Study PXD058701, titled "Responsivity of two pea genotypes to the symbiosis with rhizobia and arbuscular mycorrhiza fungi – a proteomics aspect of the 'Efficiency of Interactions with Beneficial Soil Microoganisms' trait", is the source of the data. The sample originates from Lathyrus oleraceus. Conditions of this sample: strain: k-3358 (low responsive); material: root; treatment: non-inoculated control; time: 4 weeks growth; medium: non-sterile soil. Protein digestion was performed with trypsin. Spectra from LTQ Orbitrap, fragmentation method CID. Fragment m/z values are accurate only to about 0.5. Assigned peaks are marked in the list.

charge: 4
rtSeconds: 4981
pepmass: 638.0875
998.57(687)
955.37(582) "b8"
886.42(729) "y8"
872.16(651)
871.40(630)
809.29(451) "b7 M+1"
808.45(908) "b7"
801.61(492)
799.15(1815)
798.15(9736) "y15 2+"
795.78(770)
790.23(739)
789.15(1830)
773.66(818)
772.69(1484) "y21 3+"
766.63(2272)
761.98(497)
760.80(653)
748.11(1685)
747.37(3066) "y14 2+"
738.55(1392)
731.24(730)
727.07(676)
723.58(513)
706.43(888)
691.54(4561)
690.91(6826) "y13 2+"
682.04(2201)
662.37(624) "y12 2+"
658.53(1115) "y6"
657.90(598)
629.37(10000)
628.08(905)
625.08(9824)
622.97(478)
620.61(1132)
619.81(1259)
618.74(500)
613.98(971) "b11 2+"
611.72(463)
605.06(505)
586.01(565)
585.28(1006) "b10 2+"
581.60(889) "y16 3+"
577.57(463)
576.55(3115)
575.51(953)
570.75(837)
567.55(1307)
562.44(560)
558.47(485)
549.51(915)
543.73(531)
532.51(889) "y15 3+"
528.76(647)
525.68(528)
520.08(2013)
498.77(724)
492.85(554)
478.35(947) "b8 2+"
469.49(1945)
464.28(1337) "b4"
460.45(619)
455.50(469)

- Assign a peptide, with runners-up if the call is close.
  FSTKENTFTLGTQHALDPLTTVK
Reliability: 99%